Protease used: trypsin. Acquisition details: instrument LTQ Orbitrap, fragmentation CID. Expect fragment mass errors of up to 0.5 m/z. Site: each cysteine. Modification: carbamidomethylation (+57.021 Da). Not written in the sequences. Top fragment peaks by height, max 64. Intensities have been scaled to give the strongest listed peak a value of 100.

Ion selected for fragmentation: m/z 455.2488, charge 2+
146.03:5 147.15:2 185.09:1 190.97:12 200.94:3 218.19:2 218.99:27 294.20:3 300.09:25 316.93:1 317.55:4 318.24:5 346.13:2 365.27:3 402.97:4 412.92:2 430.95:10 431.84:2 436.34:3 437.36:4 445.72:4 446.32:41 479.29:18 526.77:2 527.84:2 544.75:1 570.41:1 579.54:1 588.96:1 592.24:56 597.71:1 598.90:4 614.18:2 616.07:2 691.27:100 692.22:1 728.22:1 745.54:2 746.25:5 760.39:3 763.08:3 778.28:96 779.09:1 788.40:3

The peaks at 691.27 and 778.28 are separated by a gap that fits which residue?
With a residue mass of 87.03, serine (S) matches the gap of 87.01.

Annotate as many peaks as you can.
190.97 → a2
200.94 → b2-18
218.99 → b2
294.20 → y2
300.09 → b3-18
318.24 → b3
365.27 → y3
430.95 → b4
431.84 → b4 iso1
446.32 → p-18(2+)
479.29 → y4
592.24 → y5
691.27 → y6
692.22 → y6 iso1
746.25 → b7-17
760.39 → y7-18
778.28 → y7
779.09 → y7 iso1

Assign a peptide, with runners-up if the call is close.
MSVLNAFK
Certainty: very strong, 99%
Next best: n/a

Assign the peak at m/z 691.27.
The annotation at m/z 691.27 is y6, which stands for the last 6 residues (VLNAFK), charge 1+.

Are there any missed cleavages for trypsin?
No missed sites.